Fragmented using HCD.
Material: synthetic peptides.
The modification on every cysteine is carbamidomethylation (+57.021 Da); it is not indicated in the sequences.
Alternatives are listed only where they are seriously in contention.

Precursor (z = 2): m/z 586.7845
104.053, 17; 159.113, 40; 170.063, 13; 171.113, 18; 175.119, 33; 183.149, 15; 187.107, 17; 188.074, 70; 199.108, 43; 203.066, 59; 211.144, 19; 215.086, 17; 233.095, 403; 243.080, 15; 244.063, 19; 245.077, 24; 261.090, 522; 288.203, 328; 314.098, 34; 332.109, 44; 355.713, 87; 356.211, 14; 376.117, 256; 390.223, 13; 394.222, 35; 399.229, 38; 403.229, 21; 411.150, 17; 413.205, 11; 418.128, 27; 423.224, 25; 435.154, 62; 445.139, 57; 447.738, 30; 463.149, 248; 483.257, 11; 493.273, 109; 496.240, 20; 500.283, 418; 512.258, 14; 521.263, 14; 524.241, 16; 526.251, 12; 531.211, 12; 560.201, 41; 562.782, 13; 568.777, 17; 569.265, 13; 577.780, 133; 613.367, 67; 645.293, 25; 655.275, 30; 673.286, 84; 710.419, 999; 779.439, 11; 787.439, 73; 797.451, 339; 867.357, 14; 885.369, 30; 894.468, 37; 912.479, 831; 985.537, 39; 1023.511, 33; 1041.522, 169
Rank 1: MEDSPLPDLR [firm, 99%]
Elemental formula: C49H81N13O18S
Intensity explained: 90%
Backbone bonds with an ion: 9 of 9
Observed mass: 1171.554 Da
Residues whose order the peaks leave open: none
Explained peaks: 175.119 = y1 +R | 288.203 = y2 +L | 403.229 = y3 +D | 500.283 = y4 +P | 613.367 = y5 +L | 710.419 = y6 +P | 355.713 = y6++ | 797.451 = y7 +S | 399.229 = y7++ | 912.479 = y8 +D | 1041.522 = y9 +E | 521.263 = y9++ | 261.090 = b2 +ME | 376.117 = b3 +D | 463.149 = b4 +S | 560.201 = b5 +P | 673.286 = b6 +L | 885.369 = b8 +PD | 483.257 = y4-NH3 | 779.439 = y7-H2O | 390.223 = y7-H2O++ | 894.468 = y8-H2O | 447.738 = y8-H2O++ | 1023.511 = y9-H2O | 512.258 = y9-H2O++ | 243.080 = b2-H2O | 445.139 = b4-H2O | 655.275 = b6-H2O | 867.357 = b8-H2O | 233.095 = a2 | 435.154 = a4 | 645.293 = a6 | 577.780 = prec-H2O++ | 183.149 = PL-CO internal | 203.066 = DS internal | 211.144 = PL internal | 245.077 = ED internal | 314.098 = EDS-H2O internal | 332.109 = EDS internal | 413.205 = DSPL internal | 423.224 = PLPD internal | 104.053 = imm. M